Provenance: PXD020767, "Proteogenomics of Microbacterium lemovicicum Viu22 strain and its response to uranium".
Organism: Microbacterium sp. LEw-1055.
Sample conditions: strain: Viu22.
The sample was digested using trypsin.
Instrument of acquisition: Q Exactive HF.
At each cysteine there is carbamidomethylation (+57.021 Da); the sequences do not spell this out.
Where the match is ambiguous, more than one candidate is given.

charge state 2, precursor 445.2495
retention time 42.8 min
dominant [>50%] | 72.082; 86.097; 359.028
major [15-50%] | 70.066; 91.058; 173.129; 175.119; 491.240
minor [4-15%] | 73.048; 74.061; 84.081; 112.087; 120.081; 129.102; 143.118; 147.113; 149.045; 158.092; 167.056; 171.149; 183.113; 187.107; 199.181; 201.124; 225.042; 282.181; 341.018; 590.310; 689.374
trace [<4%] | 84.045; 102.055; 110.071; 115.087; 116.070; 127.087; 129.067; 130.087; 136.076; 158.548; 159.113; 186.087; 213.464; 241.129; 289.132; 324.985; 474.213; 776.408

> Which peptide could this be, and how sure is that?
LSVVGAGMR 0.99

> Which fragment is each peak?
72.08 -> imm. V, 86.10 -> imm. L/I, 112.09 -> imm. R-NH3, 129.07 -> int(GA), 158.09 -> y1-NH3, 159.11 -> int(SV-CO), 173.13 -> a2, 175.12 -> y1, 183.11 -> b2-H2O, 186.09 -> int(GAG), 187.11 -> int(SV), 201.12 -> b2, 282.18 -> b3-H2O, 289.13 -> y2-NH3, 474.21 -> y5-NH3, 491.24 -> y5, 590.31 -> y6, 689.37 -> y7, 776.41 -> y8